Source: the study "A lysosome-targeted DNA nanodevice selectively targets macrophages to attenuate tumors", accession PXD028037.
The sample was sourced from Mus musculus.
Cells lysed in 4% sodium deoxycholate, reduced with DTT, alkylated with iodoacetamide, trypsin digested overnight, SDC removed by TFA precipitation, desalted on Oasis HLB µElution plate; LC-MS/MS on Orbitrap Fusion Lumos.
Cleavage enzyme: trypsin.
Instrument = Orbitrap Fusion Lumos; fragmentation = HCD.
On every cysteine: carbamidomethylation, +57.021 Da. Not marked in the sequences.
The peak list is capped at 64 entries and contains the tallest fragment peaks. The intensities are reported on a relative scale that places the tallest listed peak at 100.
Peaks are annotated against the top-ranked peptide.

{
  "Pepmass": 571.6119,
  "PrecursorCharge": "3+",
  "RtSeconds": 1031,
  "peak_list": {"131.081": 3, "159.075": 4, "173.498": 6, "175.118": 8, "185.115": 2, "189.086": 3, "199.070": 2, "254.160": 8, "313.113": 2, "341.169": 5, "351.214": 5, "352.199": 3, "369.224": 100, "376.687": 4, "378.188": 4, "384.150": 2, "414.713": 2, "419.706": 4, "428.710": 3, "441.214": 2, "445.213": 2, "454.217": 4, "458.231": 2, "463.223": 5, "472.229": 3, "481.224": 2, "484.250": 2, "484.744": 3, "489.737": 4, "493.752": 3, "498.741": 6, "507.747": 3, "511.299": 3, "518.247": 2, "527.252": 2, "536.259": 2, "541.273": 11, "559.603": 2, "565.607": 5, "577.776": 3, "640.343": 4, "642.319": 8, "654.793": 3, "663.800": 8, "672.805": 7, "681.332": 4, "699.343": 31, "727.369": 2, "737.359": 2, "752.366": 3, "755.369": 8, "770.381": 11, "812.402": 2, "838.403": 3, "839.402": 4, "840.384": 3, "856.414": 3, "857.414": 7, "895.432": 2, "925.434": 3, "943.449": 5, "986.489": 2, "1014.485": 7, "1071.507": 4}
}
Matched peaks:
ion	m/z
int SA-CO	131.081
int SA	159.075
y1+	175.118
y3++	185.115
int TS	189.086
b2+	254.160
y7-H2O++	341.169
y3-H2O+	351.214
y3-NH3+	352.199
y3+	369.224
y8-H2O++	376.687
b6++	378.188
b7-H2O++	419.706
b7++	428.710
b8-H2O++	463.223
b8++	472.229
y4+	484.250
b9-H2O++	498.741
b9++	507.747
b4+	511.299
b10-H2O++	527.252
b10++	536.259
y5+	541.273
precursor-H2O+++	565.607
b11-H2O++	577.776
b5+	640.343
y6+	642.319
b13-H2O++	663.800
b13++	672.805
y7-H2O+	681.332
y7+	699.343
a6+	727.369
b6-H2O+	737.359
y8-H2O+	752.366
b6+	755.369
y8+	770.381
b7-H2O+	838.403
y9-NH3+	840.384
b7+	856.414
y9+	857.414
b8-H2O+	925.434
b8+	943.449
a9+	986.489
b9+	1014.485
b10+	1071.507
Proposed sequence: RPKEEDTSAGTGDPPR
Confidence: very strong
Calculated monoisotopic mass: 1711.8125 Da
Error: +0.8 ppm
Explained intensity: 86%
Backbone bonds with an ion: 12 of 15
Measured neutral mass: 1711.814 Da